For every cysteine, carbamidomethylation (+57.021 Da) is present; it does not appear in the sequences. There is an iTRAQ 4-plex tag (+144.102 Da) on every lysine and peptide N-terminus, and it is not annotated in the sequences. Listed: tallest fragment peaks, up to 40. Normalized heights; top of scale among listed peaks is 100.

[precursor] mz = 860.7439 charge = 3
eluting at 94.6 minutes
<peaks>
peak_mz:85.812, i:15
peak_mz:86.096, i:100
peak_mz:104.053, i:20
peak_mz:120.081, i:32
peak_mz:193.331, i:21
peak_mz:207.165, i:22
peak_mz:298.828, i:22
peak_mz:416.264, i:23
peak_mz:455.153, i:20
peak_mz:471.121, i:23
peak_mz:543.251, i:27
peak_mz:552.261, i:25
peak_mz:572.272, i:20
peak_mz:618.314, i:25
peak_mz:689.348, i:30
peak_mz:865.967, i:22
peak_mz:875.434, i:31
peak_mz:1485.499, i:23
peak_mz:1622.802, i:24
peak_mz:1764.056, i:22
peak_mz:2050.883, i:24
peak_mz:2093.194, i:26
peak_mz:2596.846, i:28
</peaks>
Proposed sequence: ELHSEFSEVM(+15.99)NEIWASDQIR - 0.90
Modifications: oxidation on M10; Elemental formula: C109[13C]3H170N29[15N]O38S; Calculated monoisotopic mass: 2579.2084 Da; Precursor error: +0.6 ppm; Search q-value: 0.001; Order not fixed by the main ion series: E1-E8, V9-I13, S16-D17, Q18-R20
Annotation:
m/z 86.10: imm. L/I
m/z 120.08: imm. F
m/z 875.43: y7+
m/z 689.35: y6+
m/z 543.25: b8-H2O++
m/z 552.26: b8++
m/z 618.31: y5+
m/z 416.26: y3+
m/z 104.05: imm. M

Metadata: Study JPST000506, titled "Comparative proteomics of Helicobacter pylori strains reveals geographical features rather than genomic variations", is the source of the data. The protease here was trypsin.